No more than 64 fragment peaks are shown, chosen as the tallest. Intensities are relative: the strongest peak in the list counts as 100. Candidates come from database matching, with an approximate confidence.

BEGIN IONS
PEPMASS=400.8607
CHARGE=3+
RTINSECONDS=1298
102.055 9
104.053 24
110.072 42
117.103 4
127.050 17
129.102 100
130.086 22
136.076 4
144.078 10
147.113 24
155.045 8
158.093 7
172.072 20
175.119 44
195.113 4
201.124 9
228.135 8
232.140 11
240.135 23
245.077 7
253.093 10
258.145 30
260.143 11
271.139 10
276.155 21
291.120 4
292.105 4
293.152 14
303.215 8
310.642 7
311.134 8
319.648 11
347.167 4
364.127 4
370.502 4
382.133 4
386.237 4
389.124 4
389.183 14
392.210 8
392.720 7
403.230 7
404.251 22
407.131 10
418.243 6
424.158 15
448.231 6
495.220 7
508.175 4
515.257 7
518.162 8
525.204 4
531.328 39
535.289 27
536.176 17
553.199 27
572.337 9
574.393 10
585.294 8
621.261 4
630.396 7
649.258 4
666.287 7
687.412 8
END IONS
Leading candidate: GNHDELMKEK (confidence 0.99)
PTMs: none; Precursor error: -0.2 ppm; Protein match: ATP-dependent translocase ABCB1 (ABCB1, P08183); Protein positions: 610-619; Protein's organism: Homo sapiens; Neutral mass: 1199.560 Da; Stretches of unproven order: G1-N2, H3-D4
Fragment matches:
  147.11 y1
  276.16 y2
  404.25 y3
  535.29 y4
  515.26 y8(2+)
  172.07 b2
  424.16 b4
  553.20 b5
  666.29 b6
  129.10 y1-18
  130.09 y1-17
  258.15 y2-18
  386.24 y3-18
  155.05 b2-17
  291.12 b3-18
  292.11 b3-17
  407.13 b4-17
  536.18 b5-17
  649.26 b6-17
  144.08 a2
  525.20 a5
  245.08 int(DE)
  253.09 int(HD)
  260.14 int(MK)
  364.13 int(HDE-18)
  382.13 int(HDE)
  389.18 int(MKE)
  495.22 int(HDEL)
  102.06 immonium E
  104.05 immonium M
  110.07 immonium H

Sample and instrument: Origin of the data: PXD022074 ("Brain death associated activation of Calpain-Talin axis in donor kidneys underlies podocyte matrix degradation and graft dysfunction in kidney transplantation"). The analysed material came from Homo sapiens. Experimental condition: run type: fraction series; material: kidney cortex biopsy, pooled; fraction: gel slice 06. Enzyme: trypsin. Instrument | Q Exactive HF.